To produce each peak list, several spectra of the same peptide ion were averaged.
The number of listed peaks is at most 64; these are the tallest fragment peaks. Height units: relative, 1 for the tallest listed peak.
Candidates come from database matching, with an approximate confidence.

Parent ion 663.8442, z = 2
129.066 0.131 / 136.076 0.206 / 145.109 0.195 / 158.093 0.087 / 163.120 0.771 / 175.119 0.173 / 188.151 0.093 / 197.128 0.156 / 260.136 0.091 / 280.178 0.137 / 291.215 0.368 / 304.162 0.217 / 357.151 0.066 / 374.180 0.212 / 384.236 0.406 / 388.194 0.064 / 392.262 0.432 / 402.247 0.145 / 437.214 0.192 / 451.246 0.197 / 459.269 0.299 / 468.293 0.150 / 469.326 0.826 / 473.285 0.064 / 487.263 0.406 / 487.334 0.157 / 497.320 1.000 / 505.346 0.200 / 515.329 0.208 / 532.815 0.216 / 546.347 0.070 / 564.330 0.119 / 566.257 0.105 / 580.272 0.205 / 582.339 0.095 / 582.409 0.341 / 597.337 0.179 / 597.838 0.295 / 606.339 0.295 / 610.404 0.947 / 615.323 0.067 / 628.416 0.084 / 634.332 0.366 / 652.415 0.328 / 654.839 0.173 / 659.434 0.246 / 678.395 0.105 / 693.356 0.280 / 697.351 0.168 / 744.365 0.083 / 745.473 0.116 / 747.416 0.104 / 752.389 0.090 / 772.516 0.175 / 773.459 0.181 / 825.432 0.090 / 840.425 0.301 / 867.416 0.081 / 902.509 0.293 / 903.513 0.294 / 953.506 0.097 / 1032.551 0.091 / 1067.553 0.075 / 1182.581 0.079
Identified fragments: y1 175.119, y2 304.162, y4 580.272, y5 693.356, y6 840.425, y7 953.506, y8 1067.553, b1 260.136, b2 374.180, b3 487.263, b4 634.332, b5 747.416, y1-17 158.093, b2-17 357.151, a3 459.269, a4 606.339, p-18^2 654.839, tag ion 145.109
Peptide candidates:
* (+144.10)-DNLFLFEER | high
Modified residues: an iTRAQ 4-plex tag on the N-terminus | Molecular formula: C58[13C]3H91N14[15N]O18 | Bonds covered: 7 of 8

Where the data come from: Sample species: Plasmodium falciparum. The fragmentation method was HCD.